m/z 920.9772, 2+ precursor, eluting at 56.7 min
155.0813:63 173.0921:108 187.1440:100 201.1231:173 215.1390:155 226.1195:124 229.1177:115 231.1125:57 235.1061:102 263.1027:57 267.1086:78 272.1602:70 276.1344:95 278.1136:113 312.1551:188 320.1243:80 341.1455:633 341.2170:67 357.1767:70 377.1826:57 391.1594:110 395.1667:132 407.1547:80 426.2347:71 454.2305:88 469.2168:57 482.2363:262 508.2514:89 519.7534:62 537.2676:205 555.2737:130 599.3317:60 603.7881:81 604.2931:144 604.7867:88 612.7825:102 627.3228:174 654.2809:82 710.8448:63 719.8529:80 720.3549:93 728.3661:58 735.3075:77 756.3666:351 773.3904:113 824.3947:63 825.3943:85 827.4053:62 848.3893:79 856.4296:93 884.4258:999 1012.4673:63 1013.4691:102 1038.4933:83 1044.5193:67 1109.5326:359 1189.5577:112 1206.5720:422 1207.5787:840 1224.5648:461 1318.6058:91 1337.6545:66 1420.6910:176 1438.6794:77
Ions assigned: internal PG at 155.08, y2-H2O at 173.09, internal IT-CO at 187.14, internal DI-CO at 201.12, internal IT at 215.14, internal QP at 226.12, internal DI at 229.12, internal HE at 267.11, y3-H2O at 272.16, b3 at 278.11, internal PGAD at 341.15, internal GADI at 357.18, b4 at 377.18, internal HEQ at 395.17, internal PGADI at 454.23, b9-H2O++ at 482.24, internal LHEQ at 508.25, b10++ at 519.75, b11++ at 555.27, a6 at 599.33, b12-H2O++ at 603.79, b12++ at 612.78, b6 at 627.32, b14-H2O++ at 710.84, b14++ at 719.85, b14++ isotope at 720.35, b7 at 756.37, a8 at 856.43, b8 at 884.43, b10 at 1038.49, b11 at 1109.53, b12-H2O at 1206.57, b12 at 1224.56, b13 at 1337.65, b14-H2O at 1420.69, b14 at 1438.68
Likeliest peptide: GGYVLHEQPGADITLVAT
Certainty: high
Competing matches: none
Mods: none; Chemical formula: C82H129N21O27; Calculated mass: 1839.9367 Da; Mass error: +1.7 ppm; Backbone bonds with an ion: 10 of 17; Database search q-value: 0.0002; From protein: Transketolase (MMYC01_200365, A0A175WHS9); Protein's organism: Madurella mycetomatis; Observed mass: 1839.940 Da; Order not fixed by the main ion series: G1-Y3, L5-H6, P9-G10, L15-T18

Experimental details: The biological material was derived from Madurella mycetomatis. Conditions of this sample: strain: MM55; material: mycelia; treatment: iron limitation; time: 7 days; medium: iron-deplete yeast nitrogen base with glucose and glutamine, pH 6.5; extract: SDS lysate, FASP tryptic digest. Proteins were cut into peptides with trypsin. Acquired on Q Exactive with HCD.